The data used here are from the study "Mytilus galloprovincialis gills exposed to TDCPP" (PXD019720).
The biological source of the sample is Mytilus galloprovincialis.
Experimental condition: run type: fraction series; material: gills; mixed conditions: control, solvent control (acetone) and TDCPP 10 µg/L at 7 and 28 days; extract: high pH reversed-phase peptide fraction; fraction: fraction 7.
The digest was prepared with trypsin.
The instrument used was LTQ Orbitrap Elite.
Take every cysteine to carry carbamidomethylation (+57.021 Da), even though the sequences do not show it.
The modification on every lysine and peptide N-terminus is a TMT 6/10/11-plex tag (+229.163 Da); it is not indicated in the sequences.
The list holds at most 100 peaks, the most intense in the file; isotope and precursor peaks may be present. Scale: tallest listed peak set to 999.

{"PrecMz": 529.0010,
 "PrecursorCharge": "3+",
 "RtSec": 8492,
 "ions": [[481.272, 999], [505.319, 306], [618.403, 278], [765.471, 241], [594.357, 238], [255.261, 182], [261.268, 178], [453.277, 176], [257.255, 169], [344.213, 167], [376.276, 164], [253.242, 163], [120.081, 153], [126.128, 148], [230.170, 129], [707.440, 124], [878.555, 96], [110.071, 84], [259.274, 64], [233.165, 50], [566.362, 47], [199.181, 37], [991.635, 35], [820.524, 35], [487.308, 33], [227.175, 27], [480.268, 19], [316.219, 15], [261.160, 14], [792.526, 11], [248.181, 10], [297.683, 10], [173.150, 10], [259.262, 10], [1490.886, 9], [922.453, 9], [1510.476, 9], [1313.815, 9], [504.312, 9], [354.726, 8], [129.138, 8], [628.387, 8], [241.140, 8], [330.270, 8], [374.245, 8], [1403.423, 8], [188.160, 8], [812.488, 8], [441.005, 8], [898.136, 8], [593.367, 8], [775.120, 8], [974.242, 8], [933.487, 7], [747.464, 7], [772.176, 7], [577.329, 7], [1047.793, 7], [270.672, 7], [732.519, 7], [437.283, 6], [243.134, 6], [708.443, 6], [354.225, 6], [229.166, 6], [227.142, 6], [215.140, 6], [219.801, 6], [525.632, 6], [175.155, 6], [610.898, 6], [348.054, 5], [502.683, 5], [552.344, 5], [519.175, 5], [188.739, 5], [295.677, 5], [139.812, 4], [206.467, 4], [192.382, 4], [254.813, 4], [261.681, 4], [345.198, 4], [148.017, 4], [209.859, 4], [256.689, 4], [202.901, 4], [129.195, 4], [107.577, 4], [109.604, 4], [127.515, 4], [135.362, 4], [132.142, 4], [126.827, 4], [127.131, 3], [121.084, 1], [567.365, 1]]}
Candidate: NHILLFLEK
Confidence in the match: near certain, 99%
PTMs: only the fixed ones
Calculated mass: 1583.9805 Da
Bonds covered: 8 of 8
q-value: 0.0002
Neutral mass: 1583.981 Da
Residues the ladder does not order: none
What each peak is:
376.28 → y1
505.32 → y2
618.40 → y3
765.47 → y4
878.56 → y5
991.64 → y6
344.21 → b1
481.27 → b2
241.14 → b2²⁺
594.36 → b3
297.68 → b3²⁺
707.44 → b4
354.23 → b4²⁺
820.52 → b5
487.31 → y2-H2O
747.46 → y4-H2O
577.33 → b3-NH3
316.22 → a1
453.28 → a2
566.36 → a3
792.53 → a5
199.18 → IL-CO internal
215.14 → LE-CO internal
227.18 → IL internal
233.17 → LF-CO internal
243.13 → LE internal
261.16 → LF internal
374.25 → LLF internal
110.07 → H immonium
120.08 → F immonium
230.17 → tag ion
126.13 → tag reporter
127.13 → tag reporter
129.14 → tag reporter
121.08 → F immonium isotope
567.37 → a3 isotope
708.44 → b4 isotope